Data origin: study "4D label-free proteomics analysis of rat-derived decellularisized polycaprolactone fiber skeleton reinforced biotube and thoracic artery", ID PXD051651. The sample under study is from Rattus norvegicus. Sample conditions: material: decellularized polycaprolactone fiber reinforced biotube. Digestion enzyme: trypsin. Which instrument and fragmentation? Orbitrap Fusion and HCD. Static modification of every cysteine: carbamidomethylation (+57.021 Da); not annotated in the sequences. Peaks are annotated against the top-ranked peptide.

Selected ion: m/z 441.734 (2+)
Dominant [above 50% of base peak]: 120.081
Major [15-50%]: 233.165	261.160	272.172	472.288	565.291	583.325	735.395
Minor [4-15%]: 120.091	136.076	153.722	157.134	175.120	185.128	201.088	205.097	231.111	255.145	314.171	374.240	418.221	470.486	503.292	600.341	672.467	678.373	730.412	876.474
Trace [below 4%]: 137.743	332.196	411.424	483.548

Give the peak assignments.
mz,ion
175.12,y1 +R
418.22,y3 +GW
565.29,y4 +F
678.37,y5 +I
735.40,y6 +G
205.10,b2 +FG
233.17,IF-CO internal
261.16,IF internal
120.08,F immonium

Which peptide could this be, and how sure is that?
FGIFGWR
Conf.: firm, 99%
Runners-up: none in contention

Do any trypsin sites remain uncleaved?
Missed sites: 0.